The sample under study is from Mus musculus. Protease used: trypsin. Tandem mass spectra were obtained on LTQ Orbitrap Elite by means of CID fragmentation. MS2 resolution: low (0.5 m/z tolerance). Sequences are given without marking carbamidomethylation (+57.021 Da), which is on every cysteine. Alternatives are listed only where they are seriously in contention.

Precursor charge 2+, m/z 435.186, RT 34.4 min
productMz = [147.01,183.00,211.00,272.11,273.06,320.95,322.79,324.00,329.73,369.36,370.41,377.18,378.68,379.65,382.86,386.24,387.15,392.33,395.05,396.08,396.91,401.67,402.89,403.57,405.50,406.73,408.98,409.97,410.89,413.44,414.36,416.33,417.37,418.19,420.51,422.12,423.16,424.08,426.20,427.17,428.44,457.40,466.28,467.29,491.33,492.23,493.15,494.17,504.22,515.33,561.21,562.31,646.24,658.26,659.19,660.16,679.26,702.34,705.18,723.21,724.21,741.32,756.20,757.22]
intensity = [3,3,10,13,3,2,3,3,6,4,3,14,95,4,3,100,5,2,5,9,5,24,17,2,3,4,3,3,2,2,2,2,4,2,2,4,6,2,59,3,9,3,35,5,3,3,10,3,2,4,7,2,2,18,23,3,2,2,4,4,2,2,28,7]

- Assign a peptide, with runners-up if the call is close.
    LPS[+79.9663]DTEK	98%

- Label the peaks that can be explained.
  y1+ (147.01), y3+ (377.18), y4+ (492.23), y5+ (659.19), y6+ (756.20), y6++ (378.68), b2+ (211.00), b4+ (493.15), b6+ (723.21), y5-H3PO4+ (561.21), y6-H3PO4+ (658.26), b6-H2O+ (705.18), precursor-H3PO4++ (386.24), precursor-H2O++ (426.20), b4+ M+1 (494.17), y5-H3PO4+ M+1 (562.31), y5+ M+1 (660.16), b6+ M+1 (724.21), y6+ M+1 (757.22)

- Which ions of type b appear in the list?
  b2, b4 and b6.

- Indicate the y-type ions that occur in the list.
  y1, y3, y4, y5 and y6.

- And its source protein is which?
  Reticulon-4 (Rtn4, Q99P72), residues 951 to 957.